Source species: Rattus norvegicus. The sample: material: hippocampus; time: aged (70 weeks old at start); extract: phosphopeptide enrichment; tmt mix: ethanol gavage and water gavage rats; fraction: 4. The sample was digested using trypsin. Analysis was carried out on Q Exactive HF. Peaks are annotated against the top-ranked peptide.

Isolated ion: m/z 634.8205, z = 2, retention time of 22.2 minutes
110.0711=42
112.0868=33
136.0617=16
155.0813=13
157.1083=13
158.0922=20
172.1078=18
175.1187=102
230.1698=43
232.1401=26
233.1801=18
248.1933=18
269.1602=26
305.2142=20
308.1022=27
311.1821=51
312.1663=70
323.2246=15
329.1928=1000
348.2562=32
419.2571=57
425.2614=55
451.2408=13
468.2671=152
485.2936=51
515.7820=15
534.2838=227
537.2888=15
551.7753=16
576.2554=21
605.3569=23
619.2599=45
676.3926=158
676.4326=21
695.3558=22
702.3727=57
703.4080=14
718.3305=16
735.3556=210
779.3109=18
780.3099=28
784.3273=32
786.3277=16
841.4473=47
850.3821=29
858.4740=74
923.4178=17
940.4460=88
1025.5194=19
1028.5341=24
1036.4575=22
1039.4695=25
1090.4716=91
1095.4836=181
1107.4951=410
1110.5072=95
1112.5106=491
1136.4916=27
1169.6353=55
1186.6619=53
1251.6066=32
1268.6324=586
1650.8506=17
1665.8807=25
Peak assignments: 112.0868 = Imm-R-NH3, 155.0813 = internal-PG, 157.1083 = y1-H2O, 158.0922 = y1-NH3, 175.1187 = y1, 232.1401 = y2, 305.2142 = cleaved tag, 308.1022 = internal-C[Trioxidation]R, 311.1821 = y3-H2O, 312.1663 = y3-NH3, 329.1928 = y3, 419.2571 = b1, 468.2671 = y4-NH3, 485.2936 = y4, 534.2838 = b2, 605.3569 = a3, 619.2599 = y5-NH3, 718.3305 = y6-NH3, 735.3556 = y6, 850.3821 = y7, 923.4178 = b5-NH3, 940.4460 = b5, 1268.6324 = parent
Best match: [TMTpro]-NDVC[Trioxidation]RPGR - highly likely, 90%
PTMs: a TMTpro tag on the N-terminus and trioxidation on C4; Elemental formula: C43[13C]7H86N16[15N]2O18S; Calculated mass: 1267.6264 Da; Mass error: +0.1 ppm; Explained intensity: 54%; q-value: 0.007; Protein's organism: Rattus norvegicus; Observed mass: 1267.626 Da; Residues the ladder does not order: V3-C4